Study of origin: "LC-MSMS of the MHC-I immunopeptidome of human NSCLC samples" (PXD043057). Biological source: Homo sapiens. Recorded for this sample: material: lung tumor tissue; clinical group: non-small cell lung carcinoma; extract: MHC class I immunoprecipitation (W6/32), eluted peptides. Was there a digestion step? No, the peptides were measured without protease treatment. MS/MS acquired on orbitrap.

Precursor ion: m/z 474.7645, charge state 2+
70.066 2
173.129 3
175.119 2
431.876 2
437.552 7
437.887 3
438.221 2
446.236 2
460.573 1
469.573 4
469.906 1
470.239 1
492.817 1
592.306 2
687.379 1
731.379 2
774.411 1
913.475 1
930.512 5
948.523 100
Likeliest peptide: SIRTASASR
Posterior probability: 90%
Competing matches: nothing close
Formula: C37H69N15O14; Calculated monoisotopic mass: 947.5148 Da; Share of listed intensity explained: 78%; Bonds covered: 3 of 8; Taxon: Homo sapiens; Neutral mass: 947.514 Da; Residues whose order the peaks leave open: S1-R3, T4-A7
Annotated peaks: 175.119 -> y1 +R; 592.306 -> y6; 687.379 -> b7; 774.411 -> b8 +S; 731.379 -> y7-NH3; 173.129 -> a2; 948.523 -> parent